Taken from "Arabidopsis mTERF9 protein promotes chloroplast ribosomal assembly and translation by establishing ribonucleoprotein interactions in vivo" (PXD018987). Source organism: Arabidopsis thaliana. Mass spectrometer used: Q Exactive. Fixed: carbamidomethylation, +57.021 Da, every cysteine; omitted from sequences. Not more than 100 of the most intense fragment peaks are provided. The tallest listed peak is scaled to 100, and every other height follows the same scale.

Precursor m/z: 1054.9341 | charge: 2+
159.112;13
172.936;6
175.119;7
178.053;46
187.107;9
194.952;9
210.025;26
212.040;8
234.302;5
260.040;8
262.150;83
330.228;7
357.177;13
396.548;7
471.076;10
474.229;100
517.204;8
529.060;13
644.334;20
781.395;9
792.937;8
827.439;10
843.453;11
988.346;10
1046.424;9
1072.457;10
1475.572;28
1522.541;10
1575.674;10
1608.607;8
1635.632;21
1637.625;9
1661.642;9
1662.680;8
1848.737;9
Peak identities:
175.119	y1+ +R
262.150	y2+ +S
474.229	y4+ +PD
644.334	y6+ +GI
781.395	y7+ +H
1072.457	y9+ +MC
1475.572	y12+ +NEC
187.107	b2+ +SV
1522.541	b13+
1635.632	b14+ +I
517.204	b5-H2O+
159.112	a2+
1046.424	p-NH3++
What it could be:
  SVCTSVNECMCHGIPDSR, probability 99%
Elemental formula: C81H133N27O31S4
Calculated monoisotopic mass: 2107.8544 Da
Error: -0.3 ppm
Source protein: Methionine aminopeptidase 1B, chloroplastic (MAP1B, Q9FV52)
Protein positions: 188-205
Organism: Arabidopsis thaliana
Measured neutral mass: 2107.854 Da